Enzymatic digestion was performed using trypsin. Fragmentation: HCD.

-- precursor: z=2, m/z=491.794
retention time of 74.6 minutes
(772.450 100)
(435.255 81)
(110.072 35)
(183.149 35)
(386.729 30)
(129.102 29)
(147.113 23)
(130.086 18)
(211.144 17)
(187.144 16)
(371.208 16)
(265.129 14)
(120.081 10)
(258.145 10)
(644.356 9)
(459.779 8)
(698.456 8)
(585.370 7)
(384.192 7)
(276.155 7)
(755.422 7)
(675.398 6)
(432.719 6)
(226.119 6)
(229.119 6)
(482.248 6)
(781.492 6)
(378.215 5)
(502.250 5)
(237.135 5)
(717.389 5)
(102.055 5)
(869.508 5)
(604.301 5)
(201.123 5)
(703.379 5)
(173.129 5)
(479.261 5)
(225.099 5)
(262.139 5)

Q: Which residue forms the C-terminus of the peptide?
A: Lysine, K.

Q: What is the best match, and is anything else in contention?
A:
#1 LPPQLRMK, strong, 90%

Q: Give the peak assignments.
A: 129.102 -> y1-H2O | 130.086 -> y1-NH3 | 147.113 -> y1 | 183.149 -> a2 | 211.144 -> b2 | 226.119 -> int. PQ | 378.215 -> y6-NH3²⁺ | 386.729 -> y6²⁺ | 435.255 -> y7²⁺ | 675.398 -> y5 | 755.422 -> y6-NH3 | 772.450 -> y6 | 869.508 -> y7

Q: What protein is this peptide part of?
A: 2-Hydroxyacid oxidase 1 (HAO1, Q9UJM8), residues 177 to 184.

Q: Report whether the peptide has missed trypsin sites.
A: 1, namely after R6.